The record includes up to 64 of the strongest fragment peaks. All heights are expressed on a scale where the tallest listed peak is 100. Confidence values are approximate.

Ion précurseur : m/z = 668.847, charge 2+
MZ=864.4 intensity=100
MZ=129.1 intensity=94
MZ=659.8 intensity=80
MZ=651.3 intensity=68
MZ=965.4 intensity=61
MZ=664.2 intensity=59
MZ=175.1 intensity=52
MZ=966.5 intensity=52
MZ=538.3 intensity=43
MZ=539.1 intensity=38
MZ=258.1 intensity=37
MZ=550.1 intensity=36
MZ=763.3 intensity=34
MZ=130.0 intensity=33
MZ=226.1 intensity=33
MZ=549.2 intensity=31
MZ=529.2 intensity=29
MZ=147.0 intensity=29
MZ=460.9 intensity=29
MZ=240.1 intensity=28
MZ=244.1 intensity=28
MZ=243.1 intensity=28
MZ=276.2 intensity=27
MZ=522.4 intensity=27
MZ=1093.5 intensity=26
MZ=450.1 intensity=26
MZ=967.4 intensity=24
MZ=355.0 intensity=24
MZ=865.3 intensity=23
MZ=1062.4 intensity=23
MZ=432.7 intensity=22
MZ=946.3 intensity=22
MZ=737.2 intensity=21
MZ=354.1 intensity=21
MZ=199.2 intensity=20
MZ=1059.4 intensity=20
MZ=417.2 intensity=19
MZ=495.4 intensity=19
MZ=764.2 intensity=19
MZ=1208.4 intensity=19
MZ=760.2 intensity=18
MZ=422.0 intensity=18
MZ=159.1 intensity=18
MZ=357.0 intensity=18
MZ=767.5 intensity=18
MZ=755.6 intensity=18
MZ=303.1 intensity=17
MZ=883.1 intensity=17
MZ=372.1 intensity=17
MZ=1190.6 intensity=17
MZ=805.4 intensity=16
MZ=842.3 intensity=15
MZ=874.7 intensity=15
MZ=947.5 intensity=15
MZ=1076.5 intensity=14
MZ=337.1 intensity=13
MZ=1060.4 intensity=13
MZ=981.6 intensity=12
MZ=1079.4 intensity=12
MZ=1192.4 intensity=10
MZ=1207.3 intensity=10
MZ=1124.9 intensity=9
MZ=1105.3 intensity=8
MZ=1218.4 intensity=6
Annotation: 175.1 = y1; 303.1 = y2; 450.1 = y3; 549.2 = y4; 664.2 = y5; 763.3 = y6; 864.4 = y7; 432.7 = y7++; 965.4 = y8; 1093.5 = y9; 1207.3 = y10; 244.1 = b2; 372.1 = b3; 1076.5 = y9-NH3; 1190.6 = y10-NH3; 226.1 = b2-H2O; 354.1 = b3-H2O; 355.0 = b3-NH3; 659.8 = precursor-H2O++; 764.2 = y6 13C; 865.3 = y7 13C
Assignment: ENQTTVDVFKR (prob. 99%)
Mods: none
Theoretical neutral mass: 1335.6783 Da
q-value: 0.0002
Source protein: GTP-binding protein Rheb (rheb.L, Q7ZYE5)
Taxon: Xenopus laevis
Order not fixed by the main ion series: none

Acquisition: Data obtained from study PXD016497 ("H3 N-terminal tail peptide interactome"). Organism of origin: Xenopus laevis. Sample details: material: egg extract; extract: biotinylated H3.3 N-terminal tail peptide pull-down, streptavidin beads. The digestion used trypsin. Fragmentation by HCD; spectra measured on Orbitrap Fusion. Low-resolution MS/MS; allow 0.5 m/z on fragment masses.